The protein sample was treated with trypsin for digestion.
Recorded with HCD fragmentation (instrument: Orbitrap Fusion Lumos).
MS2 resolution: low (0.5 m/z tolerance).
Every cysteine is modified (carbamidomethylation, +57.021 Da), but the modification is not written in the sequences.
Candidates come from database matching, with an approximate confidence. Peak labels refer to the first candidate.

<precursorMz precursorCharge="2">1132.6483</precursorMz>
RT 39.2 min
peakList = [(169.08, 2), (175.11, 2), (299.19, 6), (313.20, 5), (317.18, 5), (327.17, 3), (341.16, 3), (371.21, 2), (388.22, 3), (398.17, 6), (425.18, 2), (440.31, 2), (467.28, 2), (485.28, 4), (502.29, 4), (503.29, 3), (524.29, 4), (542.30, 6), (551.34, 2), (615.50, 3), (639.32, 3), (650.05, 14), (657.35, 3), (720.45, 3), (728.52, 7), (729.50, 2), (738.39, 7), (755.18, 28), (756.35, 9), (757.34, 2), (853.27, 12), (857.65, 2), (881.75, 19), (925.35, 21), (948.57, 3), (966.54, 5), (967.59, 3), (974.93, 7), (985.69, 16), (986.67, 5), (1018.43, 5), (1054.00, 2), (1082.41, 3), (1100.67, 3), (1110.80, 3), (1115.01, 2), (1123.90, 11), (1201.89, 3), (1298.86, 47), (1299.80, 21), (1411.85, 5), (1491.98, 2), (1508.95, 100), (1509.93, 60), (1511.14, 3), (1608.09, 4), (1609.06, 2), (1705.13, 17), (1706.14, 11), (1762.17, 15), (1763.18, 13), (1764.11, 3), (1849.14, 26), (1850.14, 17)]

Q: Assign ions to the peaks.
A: 175.11 (y1 +R) | 502.29 (y4 +TIL) | 615.50 (y5 +I) | 857.65 (y7 +EI) | 985.69 (y8 +K) | 1100.67 (y9 +D) | 1201.89 (y10 +T) | 1298.86 (y11 +P) | 650.05 (y11(2+)) | 1411.85 (y12 +L) | 1508.95 (y13 +P) | 755.18 (y13(2+)) | 1608.09 (y14 +V) | 1705.13 (y15 +P) | 853.27 (y15(2+)) | 1762.17 (y16 +G) | 881.75 (y16(2+)) | 1849.14 (y17 +S) | 925.35 (y17(2+)) | 1082.41 (y21(2+)) | 317.18 (b4) | 503.29 (b6 +VS) | 657.35 (b8 +GP) | 966.54 (b11 +VPL) | 1491.98 (y13-NH3) | 299.19 (b4-H2O) | 398.17 (b5-H2O) | 485.28 (b6-H2O) | 542.30 (b7-H2O) | 639.32 (b8-H2O) | 738.39 (b9-H2O) | 948.57 (b11-H2O) | 388.22 (a5) | 1123.90 (prec-H2O(2+)) | 986.67 (y8 iso1) | 1299.80 (y11 iso1) | 1509.93 (y13 iso1) | 1609.06 (y14 iso1) | 1706.14 (y15 iso1) | 1763.18 (y16 iso1) | 1850.14 (y17 iso1)

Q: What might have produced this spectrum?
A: TGASVSGPVPLPTDKEIITILR
Chance of being right: 99%

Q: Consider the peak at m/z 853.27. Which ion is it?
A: The signal at m/z 853.27 is annotated y15(2+): the last 15 residues (PVPLPTDKEIITILR), charge 2+.